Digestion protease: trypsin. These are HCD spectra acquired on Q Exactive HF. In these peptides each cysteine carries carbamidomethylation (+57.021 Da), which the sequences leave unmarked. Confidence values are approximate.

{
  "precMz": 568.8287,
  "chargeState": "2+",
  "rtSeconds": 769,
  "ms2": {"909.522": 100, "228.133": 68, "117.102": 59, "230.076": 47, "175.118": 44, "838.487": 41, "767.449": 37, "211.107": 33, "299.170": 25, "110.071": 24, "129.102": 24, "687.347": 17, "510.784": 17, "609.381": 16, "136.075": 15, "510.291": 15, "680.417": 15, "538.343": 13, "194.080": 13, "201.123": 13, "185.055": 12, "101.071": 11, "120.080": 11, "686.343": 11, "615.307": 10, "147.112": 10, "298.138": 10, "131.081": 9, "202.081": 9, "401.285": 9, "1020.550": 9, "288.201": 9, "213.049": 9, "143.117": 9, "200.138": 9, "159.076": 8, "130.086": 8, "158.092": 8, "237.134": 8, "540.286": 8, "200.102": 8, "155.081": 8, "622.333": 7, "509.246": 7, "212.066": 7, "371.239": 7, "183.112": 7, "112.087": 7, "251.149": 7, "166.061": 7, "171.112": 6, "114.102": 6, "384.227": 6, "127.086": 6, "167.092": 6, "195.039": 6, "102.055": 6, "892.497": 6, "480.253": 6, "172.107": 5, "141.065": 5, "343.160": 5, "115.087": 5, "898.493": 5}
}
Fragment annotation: 175.118 y1, 288.201 y2, 401.285 y3, 538.343 y4, 609.381 y5, 680.417 y6, 767.449 y7, 384.227 y7(2+), 838.487 y8, 909.522 y9, 228.133 b2, 299.170 b3, 158.092 y1-NH3, 892.497 y9-NH3, 1020.550 y10-NH3, 510.291 y10-H2O(2+), 510.784 y10-NH3(2+), 211.107 b2-NH3, 200.138 a2, 131.081 AS-CO internal, 141.065 AS-H2O internal, 159.076 AS internal, 172.107 QA-CO internal, 200.102 QA internal, 251.149 HL internal, 101.071 Q immonium, 110.071 H immonium, 112.087 R-NH3 immonium
Suggested sequence: VQAASAAHLLR (secure)
Modified residues: none | Formula: C49H85N17O14 | Precursor error: -2.9 ppm | Share of listed intensity explained: 58% | Cleavages seen: 9 of 10 | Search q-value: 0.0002 | Precursor neutral mass: 1135.643 Da